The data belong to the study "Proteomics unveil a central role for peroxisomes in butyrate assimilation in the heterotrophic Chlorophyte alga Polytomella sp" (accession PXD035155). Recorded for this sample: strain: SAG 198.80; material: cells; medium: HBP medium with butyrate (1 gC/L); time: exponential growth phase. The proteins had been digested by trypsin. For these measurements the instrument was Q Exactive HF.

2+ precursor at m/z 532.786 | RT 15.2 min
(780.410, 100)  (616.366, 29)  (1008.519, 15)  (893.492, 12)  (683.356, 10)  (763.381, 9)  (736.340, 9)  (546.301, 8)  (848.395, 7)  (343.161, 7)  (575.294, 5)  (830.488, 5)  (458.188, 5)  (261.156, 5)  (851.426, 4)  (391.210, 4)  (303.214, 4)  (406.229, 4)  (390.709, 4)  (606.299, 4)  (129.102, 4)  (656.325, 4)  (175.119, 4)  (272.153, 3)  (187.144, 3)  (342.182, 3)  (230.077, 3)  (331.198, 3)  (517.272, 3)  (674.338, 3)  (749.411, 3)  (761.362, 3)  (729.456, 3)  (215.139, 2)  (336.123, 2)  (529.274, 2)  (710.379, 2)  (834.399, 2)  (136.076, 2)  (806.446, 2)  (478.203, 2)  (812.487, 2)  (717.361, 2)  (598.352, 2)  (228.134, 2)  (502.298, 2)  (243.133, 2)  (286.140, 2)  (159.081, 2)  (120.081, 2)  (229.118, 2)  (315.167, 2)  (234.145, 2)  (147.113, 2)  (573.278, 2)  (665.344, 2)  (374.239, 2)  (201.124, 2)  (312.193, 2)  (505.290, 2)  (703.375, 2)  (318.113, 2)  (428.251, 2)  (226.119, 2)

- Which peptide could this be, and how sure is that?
  SM(+15.99)TLPLTASK [0.99]

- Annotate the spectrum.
  129.102: y1-H2O | 147.113: y1 | 234.145: y2 | 318.113: b3-H2O | 336.123: b3 | 406.229: y4 | 598.352: y6-H2O | 616.366: y6 | 729.456: y7 | 812.487: y8-H2O

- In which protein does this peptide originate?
  Glutamine amidotransferase type-2 domain-containing protein (PPAR00522_LOCUS19650, A0A7S0VRE8, Polytomella parva), residues 1667 to 1676; number of other genes with the same peptide: 2.